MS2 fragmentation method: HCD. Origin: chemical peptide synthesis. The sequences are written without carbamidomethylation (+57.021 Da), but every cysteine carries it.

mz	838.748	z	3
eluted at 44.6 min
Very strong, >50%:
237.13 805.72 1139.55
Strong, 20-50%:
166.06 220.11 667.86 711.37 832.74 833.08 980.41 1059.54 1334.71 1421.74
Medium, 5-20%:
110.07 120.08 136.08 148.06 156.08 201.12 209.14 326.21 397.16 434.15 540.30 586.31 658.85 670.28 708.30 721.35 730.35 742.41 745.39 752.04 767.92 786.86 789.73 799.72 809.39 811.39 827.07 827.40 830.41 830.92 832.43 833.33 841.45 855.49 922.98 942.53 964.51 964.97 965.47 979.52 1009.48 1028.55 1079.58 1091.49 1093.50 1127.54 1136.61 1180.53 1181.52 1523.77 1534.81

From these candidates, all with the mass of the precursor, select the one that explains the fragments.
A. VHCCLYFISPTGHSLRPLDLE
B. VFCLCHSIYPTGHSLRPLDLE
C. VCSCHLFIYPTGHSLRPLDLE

Answer: A, VHCCLYFISPTGHSLRPLDLE. Matches among the b and y ions: 28 for A, 14 for B and 14 for C.

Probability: 99%
Assigned peaks: 1139.55 = y19^2; 237.13 = b2; 805.72 = y20^3; 833.08 = parent-NH3^3; 667.86 = y12^2; 711.37 = y13^2; 1334.71 = y12; 832.74 = parent-H2O^3; 980.41 = b7; 1059.54 = y18^2; 1421.74 = y13; 397.16 = b3; 922.98 = y16^2; 942.53 = y8; 1093.50 = b8; 120.08 = F immonium; 209.14 = a2; 841.45 = y15^2; 110.07 = H immonium; 586.31 = y5; 540.30 = y9^2; 670.28 = b5; 965.47 = b16^2 isotope; 1181.52 = b9 isotope; 767.92 = y14^2; 1180.53 = b9; 979.52 = y17^2; 658.85 = y12-H2O^2; 1079.58 = y9; 434.15 = internal-CCL; 786.86 = b13^2; 1127.54 = b19^2; 1136.61 = y10; 148.06 = y1; 136.08 = Y immonium; 742.41 = y6; 1534.81 = y14; 201.12 = internal-IS; 964.97 = b16^2; 855.49 = y7